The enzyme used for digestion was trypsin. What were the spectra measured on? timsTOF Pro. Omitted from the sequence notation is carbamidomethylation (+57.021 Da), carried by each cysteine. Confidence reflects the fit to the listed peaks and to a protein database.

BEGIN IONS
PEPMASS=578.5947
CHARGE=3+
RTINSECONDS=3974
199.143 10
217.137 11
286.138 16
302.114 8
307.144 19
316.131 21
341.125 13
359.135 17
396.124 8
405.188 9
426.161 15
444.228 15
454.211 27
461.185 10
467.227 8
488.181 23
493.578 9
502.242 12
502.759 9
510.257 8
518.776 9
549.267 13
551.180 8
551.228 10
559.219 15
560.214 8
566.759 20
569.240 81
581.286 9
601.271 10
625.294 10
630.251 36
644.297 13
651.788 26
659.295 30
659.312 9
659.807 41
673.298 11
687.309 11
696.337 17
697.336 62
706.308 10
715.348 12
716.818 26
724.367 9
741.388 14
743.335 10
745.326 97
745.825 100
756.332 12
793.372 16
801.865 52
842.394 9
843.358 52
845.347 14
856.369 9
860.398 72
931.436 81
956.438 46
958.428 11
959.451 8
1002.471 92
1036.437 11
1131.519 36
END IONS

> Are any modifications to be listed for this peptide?
Yes. On the peptide: deamidation on N4.

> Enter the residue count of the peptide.
The peptide has 14 residues.

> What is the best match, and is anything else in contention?
MLGN[Deamidated]WEAAYKDFCK 98%

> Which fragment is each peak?
- 307.144: y2
- 454.211: y3
- 569.240: y4
- 697.336: y5
- 860.398: y6
- 931.436: y7
- 1002.471: y8
- 1131.519: y9
- 659.295: y10^2+
- 716.818: y11^2+
- 745.326: y12^2+
- 801.865: y13^2+
- 551.228: y4-H2O
- 842.394: y6-H2O
- 856.369: b8-H2O
- 217.137: a2
- 286.138: int LGN[Deamidated]
- 302.114: int N[Deamidated]W
- 316.131: int WE
- 359.135: int GN[Deamidated]W
- 488.181: int GN[Deamidated]WE
- 745.825: y12^2+ isotope

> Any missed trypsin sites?
The sequence shows 1: after K10.

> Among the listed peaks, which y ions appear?
y2, y3, y4, y5, y6, y7, y8, y9, y10, y11, y12 and y13.